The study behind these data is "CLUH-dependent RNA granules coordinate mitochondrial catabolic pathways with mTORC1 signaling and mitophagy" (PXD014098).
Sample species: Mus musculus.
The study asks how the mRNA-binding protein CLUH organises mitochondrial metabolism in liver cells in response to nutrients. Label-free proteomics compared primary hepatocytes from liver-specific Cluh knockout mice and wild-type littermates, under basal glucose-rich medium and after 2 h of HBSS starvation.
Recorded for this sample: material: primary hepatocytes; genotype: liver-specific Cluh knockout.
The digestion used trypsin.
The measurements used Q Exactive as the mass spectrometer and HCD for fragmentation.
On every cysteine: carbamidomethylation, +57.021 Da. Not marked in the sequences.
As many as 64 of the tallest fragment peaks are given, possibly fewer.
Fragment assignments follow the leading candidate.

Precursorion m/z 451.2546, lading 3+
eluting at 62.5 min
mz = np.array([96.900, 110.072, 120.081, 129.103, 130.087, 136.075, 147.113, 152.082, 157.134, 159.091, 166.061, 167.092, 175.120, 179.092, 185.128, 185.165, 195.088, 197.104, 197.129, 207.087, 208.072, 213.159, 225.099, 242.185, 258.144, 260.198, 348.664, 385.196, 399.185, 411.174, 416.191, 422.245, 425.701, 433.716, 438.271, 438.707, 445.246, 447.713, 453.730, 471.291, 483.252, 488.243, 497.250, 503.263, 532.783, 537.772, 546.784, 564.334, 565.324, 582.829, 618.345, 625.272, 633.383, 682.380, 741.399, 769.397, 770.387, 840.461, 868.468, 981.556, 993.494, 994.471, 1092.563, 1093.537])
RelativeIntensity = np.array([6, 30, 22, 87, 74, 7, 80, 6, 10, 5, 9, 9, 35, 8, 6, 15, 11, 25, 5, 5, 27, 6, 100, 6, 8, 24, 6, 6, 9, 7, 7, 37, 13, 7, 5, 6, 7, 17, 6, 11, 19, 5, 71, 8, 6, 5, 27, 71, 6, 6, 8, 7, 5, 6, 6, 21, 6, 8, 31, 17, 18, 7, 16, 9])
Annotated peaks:
147.113	y1 +K
260.198	y2 +L
471.291	y8^2+
564.334	y9^2+ +W
422.245	y10^3+ +H
225.099	b2 +SH
411.174	b3 +W
348.664	b5^2+ +ER
399.185	b6^2+ +T
447.713	b7^2+ +P
993.494	b8 +V
497.250	b8^2+
1092.563	b9 +V
546.784	b9^2+
129.103	y1-H2O
130.087	y1-NH3
242.185	y2-H2O
207.087	b2-H2O
438.707	b7-H2O^2+
488.243	b8-H2O^2+
197.104	a2
185.165	int(VL-CO)
197.129	int(PV)
213.159	int(VL)
110.072	H immonium
159.091	W immonium
Peptide: SHWERTPVVLK (confident)
Modifications: none | Elemental formula: C62H98N18O16 | Calculated monoisotopic mass: 1350.7408 Da | Precursor error: +0.9 ppm | Matched intensity: 66% | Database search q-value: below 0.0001 | Protein match: Ectonucleoside triphosphate diphosphohydrolase 5 (Entpd5, Q9WUZ9) | Protein's organism: Mus musculus | Neutral mass: 1350.742 Da